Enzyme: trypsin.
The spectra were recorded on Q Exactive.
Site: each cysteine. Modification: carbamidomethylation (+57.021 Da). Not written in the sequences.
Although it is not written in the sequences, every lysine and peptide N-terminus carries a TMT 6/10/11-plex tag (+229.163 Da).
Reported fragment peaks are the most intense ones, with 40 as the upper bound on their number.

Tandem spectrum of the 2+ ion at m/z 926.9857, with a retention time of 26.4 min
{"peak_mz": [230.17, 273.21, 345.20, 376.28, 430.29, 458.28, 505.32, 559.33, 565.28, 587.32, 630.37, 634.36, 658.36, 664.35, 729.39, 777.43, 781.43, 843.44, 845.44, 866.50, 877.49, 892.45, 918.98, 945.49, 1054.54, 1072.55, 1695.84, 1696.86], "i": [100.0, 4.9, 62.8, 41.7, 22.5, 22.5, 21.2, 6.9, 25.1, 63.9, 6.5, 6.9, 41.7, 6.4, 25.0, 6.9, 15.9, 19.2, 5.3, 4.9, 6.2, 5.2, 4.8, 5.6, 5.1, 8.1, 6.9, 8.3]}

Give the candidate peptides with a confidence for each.
  DLEAANTQFEEK	99%

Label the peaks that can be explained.
intact tag = 230.17 | b1 = 345.20 | y1 = 376.28 | a2 = 430.29 | b2 = 458.28 | y2 = 505.32 | a3 = 559.33 | b3 = 587.32 | a4 = 630.37 | y3 = 634.36 | b4 = 658.36 | b5 = 729.39 | y4 = 781.43 | b6 = 843.44 | b8-H2O = 1054.54 | b8 = 1072.55